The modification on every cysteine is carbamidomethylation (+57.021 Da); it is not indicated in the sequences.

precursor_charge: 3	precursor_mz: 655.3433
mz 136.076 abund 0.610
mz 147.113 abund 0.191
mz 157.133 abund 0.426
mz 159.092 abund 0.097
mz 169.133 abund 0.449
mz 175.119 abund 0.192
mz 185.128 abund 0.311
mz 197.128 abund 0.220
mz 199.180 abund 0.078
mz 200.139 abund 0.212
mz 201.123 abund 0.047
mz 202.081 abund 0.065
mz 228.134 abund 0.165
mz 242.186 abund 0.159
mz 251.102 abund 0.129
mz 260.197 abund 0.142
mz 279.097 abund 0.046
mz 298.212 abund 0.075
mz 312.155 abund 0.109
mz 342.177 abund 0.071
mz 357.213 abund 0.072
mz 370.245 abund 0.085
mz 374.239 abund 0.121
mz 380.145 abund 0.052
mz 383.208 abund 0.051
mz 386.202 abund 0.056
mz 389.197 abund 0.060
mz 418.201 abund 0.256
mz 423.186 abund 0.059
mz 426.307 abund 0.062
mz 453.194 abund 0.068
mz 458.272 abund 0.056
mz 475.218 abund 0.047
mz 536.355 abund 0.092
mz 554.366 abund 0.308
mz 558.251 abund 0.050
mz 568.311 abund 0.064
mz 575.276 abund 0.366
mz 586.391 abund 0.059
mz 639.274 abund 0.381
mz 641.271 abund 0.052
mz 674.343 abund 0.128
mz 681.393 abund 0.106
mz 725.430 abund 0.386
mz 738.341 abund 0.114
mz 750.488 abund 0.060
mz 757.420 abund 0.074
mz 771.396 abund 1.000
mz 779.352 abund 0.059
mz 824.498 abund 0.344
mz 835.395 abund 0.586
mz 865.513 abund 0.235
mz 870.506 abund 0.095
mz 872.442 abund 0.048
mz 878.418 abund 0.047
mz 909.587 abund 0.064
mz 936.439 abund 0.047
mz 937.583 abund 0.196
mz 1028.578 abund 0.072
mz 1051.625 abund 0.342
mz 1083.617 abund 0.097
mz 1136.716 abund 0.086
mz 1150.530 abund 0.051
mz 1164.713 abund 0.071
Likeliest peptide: ALLKQPVDYTPVWMM(ox)R - tentative; or ALLKQPVDYTPVWM(ox)MR - tentative
The doubt is over which residue is modified.
From protein: Uroporphyrinogen decarboxylase (hemE, B6ENB7)
Observed mass: 1963.008 Da
Peak annotations, assuming the first: {"771.40": "y6-CH4SO", "136.08": "Imm-Y", "835.40": "y6", "157.13": "a2", "639.27": "y4", "575.28": "y4-CH4SO", "185.13": "b2", "554.37": "b5", "418.20": "y6²⁺", "865.51": "b8", "175.12": "y1", "674.34": "y5-CH4SO", "738.34": "y5", "312.16": "int PVD", "159.09": "Imm-W", "536.36": "b5-H2O", "370.25": "int LKQ", "298.21": "b3", "1028.58": "b9", "453.19": "y3", "426.31": "b4", "750.49": "b7", "389.20": "y3-CH4SO", "386.20": "y6-CH4SO²⁺", "380.15": "int DYT", "1150.53": "y9-CH4SO", "383.21": "int PVW", "872.44": "y7-CH4SO", "936.44": "y7", "475.22": "int PVDY"}

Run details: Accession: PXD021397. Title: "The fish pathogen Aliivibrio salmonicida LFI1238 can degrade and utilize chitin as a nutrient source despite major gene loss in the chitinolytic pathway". Sample from Aliivibrio salmonicida LFI1238. Experimental condition: strain: LFI1238; medium: minimal medium with 1% beta-chitin as sole carbon source; time: mid-exponential phase. Enzyme used for proteolysis: trypsin. MS instrument: Q Exactive | fragmentation: HCD.